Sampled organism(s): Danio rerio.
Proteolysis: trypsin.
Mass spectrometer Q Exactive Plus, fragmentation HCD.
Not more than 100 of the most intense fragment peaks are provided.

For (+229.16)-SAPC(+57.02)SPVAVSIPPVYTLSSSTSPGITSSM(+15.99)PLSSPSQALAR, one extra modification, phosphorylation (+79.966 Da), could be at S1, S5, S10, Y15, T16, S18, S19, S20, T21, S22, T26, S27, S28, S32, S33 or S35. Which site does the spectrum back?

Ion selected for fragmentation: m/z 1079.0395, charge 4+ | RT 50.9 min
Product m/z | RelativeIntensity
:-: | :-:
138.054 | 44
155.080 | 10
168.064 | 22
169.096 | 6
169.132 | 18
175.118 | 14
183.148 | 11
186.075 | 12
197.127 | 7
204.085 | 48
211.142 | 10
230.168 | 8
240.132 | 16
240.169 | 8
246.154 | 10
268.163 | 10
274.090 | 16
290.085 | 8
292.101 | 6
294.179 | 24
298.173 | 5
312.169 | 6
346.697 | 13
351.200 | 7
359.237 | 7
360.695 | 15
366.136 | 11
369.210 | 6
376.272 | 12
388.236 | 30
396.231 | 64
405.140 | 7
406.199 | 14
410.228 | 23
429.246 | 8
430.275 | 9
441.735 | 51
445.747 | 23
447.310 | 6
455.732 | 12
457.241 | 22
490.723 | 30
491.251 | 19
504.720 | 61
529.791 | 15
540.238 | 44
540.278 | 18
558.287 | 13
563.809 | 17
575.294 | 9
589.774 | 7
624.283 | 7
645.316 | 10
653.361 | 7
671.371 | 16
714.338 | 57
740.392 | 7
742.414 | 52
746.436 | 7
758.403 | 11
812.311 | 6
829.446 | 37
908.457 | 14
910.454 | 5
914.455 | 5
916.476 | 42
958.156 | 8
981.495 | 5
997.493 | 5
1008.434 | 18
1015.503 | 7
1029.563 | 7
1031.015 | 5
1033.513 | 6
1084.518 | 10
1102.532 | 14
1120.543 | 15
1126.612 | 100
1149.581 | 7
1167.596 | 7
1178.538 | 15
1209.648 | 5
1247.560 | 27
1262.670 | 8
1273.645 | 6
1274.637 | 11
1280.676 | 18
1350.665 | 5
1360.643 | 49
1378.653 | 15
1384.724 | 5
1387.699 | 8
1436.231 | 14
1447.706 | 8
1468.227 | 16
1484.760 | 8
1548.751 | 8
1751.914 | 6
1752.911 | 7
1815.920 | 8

S5 is the site: (+229.16)-SAPC(+57.02)S(+79.97)PVAVSIPPVYTLSSSTSPGITSSM(+15.99)PLSSPSQALAR. On the basis of b2+ at 388.236 and b4+ at 645.316, the site that fits is S5, not S1. S5, not S10, is consistent with b5+ at 812.311, b7+ at 1008.434 and b9+ at 1178.538. Placement on S5 fits b7+ at 1008.434, b9+ at 1178.538 and y29++ at 1468.227; placement on Y15 does not.

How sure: 99%
Annotated peaks: 175.12 y1+, 230.17 whole tag, 246.15 y2+, 268.16 int. PVA, 294.18 int. PPV, 298.17 int. SIP, 359.24 y3+, 369.21 int. PGIT, 388.24 b2+, 430.28 y4+, 457.24 int. PPVY, 558.29 int. PPVYT, 563.81 y11++, 645.32 b4+, 671.37 int. PPVYTL, 714.34 b5-H3PO4+, 742.41 y7+, 812.31 b5+, 829.45 y8+, 908.46 y18++, 910.45 b7-H3PO4+, 916.48 y9+, 981.50 b8-H3PO4+, 1008.43 b7+, 1029.56 y10+, 1126.61 y11+, 1167.60 b10-H3PO4+, 1178.54 b9+, 1209.65 y12-CH4SO+, 1247.56 b10-H2O+, 1273.65 y12+, 1280.68 b11-H3PO4+, 1350.67 a11+, 1360.64 b11-H2O+, 1378.65 b11+, 1436.23 y29-CH4SO++, 1447.71 y14+, 1468.23 y29++, 1484.76 y15-CH4SO+, 1548.75 y15+, 1751.91 y18-CH4SO+, 1752.91 y18-CH4SO+ 13C, 1815.92 y18+